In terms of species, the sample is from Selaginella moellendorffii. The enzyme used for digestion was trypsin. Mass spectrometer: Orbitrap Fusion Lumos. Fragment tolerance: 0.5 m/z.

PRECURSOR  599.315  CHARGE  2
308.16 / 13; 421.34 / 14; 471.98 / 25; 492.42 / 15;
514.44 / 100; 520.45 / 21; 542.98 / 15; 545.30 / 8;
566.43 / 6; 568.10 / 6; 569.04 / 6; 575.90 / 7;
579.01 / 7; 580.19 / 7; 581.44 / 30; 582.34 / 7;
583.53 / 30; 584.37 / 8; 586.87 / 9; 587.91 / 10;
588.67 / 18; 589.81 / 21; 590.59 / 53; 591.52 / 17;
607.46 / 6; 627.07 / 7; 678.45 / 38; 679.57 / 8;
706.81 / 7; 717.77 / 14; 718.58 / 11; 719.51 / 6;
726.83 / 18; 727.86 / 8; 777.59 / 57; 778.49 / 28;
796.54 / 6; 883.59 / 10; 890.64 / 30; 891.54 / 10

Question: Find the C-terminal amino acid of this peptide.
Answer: Lysine, symbol K.

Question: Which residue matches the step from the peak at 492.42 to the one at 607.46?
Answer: Here the gap is 115.04, a match for aspartate (D) with its residue mass of 115.03.

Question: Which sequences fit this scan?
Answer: IGHLVADSSGNK 99%

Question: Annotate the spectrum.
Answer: 308.16: b3, 421.34: b4, 492.42: y5, 514.44: y10(2+), 520.45: b5, 542.98: y11(2+), 590.59: precursor-18(2+), 607.46: y6, 678.45: y7, 679.57: y7 iso1, 777.59: y8, 778.49: y8 iso1, 890.64: y9, 891.54: y9 iso1

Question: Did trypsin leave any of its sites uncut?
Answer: None.

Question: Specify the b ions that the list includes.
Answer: b3, b4 and b5.

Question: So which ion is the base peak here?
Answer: The annotation at m/z 514.44 is y10(2+), which stands for the last 10 residues (HLVADSSGNK), charge 2+.

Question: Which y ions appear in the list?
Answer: y5, y6, y7, y8, y9, y10 and y11.